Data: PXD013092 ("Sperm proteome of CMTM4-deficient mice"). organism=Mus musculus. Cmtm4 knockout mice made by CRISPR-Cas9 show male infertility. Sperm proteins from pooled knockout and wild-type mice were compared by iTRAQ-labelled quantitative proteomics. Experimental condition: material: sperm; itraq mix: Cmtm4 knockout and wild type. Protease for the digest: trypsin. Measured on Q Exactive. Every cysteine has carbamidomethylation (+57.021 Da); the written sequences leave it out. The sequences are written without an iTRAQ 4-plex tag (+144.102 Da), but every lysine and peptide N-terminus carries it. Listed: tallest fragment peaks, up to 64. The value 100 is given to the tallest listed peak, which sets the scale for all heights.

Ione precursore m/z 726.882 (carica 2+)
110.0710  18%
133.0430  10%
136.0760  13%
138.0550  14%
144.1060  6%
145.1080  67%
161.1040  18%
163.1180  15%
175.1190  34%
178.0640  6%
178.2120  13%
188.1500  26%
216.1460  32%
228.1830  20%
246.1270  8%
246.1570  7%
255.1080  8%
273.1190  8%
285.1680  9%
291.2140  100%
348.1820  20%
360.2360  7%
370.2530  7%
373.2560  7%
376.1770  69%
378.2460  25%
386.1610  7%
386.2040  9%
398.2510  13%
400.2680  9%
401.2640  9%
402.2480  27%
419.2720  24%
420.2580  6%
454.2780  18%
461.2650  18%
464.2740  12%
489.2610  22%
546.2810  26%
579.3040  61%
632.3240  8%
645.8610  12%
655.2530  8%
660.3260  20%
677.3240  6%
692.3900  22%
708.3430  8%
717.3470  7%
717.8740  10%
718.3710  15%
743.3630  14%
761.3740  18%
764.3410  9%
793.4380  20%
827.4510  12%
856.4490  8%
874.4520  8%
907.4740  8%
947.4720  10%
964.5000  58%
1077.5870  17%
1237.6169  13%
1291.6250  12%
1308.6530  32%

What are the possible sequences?
- ACIGNTLCQK - 0.99

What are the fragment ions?
y1+ 291.2140, b2+ 376.1770, cleaved tag 145.1080, y3+ 579.3040, y7+ 964.5000, b1+ 216.1460, y2-NH3+ 402.2480, a1+ 188.1500, b4+ 546.2810, y2+ 419.2720, y4+ 692.3900, b3+ 489.2610, a2+ 348.1820, y5+ 793.4380, b5+ 660.3260, b6+ 761.3740, a3+ 461.2650, y8+ 1077.5870, precursor-NH3++ 718.3710, b6-H2O+ 743.3630, y9+ 1237.6169, precursor-H2O++ 717.8740, y7-NH3+ 947.4720, imm C(cam) 133.0430, int. IGNT 386.2040, y2-H2O+ 401.2640, int. GNT 273.1190, b7-H2O+ 856.4490, b7+ 874.4520, y6+ 907.4740, int. GNT-H2O 255.1080

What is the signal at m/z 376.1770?
The peak at m/z 376.1770 comes from b2+, that is, the first 2 residues (AC), charge 1+.

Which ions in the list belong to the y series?
y1, y2, y3, y4, y5, y6, y7, y8 and y9.